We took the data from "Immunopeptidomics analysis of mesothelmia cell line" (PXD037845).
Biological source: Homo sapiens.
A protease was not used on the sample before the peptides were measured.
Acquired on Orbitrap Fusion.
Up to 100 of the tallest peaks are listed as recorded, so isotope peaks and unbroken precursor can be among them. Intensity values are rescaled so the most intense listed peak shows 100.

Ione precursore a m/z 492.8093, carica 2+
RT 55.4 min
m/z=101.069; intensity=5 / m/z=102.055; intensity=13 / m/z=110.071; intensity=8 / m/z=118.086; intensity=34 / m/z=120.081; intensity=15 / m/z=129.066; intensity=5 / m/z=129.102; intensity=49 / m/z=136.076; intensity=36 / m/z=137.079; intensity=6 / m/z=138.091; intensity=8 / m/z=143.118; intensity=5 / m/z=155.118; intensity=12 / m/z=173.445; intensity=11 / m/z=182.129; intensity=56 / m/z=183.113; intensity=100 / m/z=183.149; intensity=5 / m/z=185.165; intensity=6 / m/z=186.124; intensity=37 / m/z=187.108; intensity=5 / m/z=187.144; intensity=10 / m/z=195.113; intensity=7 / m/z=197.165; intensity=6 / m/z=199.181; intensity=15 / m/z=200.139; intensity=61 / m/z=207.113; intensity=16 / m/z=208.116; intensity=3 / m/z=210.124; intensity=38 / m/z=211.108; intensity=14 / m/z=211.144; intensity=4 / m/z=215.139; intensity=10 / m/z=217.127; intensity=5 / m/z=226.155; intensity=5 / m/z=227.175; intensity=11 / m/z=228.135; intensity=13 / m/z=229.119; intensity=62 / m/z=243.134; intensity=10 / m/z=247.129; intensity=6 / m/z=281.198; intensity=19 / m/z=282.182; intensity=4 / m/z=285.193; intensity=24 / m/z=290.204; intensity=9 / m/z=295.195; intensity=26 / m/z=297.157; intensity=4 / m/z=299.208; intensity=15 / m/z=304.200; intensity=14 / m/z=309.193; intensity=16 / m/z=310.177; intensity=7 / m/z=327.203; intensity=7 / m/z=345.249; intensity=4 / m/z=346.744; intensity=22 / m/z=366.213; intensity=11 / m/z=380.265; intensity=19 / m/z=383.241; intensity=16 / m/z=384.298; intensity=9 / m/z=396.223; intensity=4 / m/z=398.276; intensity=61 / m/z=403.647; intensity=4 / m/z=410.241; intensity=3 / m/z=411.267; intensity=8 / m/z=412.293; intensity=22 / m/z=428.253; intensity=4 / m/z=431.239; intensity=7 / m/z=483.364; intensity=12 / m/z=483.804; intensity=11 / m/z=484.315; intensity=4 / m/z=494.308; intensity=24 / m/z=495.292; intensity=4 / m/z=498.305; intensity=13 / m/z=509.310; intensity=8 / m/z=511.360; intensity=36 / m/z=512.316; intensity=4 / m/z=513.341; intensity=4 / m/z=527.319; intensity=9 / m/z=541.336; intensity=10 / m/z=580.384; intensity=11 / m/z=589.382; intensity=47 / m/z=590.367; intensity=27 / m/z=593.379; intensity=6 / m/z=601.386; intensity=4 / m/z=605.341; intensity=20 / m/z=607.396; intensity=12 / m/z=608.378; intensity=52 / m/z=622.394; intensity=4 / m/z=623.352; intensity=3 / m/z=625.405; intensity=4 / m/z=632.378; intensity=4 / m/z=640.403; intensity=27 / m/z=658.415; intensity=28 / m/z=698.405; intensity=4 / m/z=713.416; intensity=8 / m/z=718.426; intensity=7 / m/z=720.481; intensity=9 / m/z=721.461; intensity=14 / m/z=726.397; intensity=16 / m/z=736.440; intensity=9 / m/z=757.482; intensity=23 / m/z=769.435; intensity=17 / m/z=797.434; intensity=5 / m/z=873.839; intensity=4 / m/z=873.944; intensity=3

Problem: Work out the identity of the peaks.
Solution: 118.086 y1 | 247.129 y2 | 658.415 y6 | 757.482 y7 | 228.135 b2 | 327.203 b3 | 512.316 b5 | 625.405 b6 | 229.119 y2-H2O | 640.403 y6-H2O | 210.124 b2-H2O | 211.108 b2-NH3 | 309.193 b3-H2O | 310.177 b3-NH3 | 366.213 b4-H2O | 495.292 b5-NH3 | 607.396 b6-H2O | 608.378 b6-NH3 | 304.200 b6-H2O++ | 720.481 b7-H2O | 721.461 b7-NH3 | 101.069 a1 | 200.139 a2 | 299.208 a3 | 483.804 parent-H2O++ | 285.193 int(VGK) | 398.276 int(VGKL) | 412.293 int(GKLI) | 484.315 int(KLIE) | 102.055 imm. E

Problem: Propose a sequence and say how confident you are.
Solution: QVVGKLIEV
Probability: 99%
Alternative assignments: none

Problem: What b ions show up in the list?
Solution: b2, b3, b5 and b6.

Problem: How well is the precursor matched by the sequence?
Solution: m/z calculated: 492.8080. Resulting error: +2.6 ppm.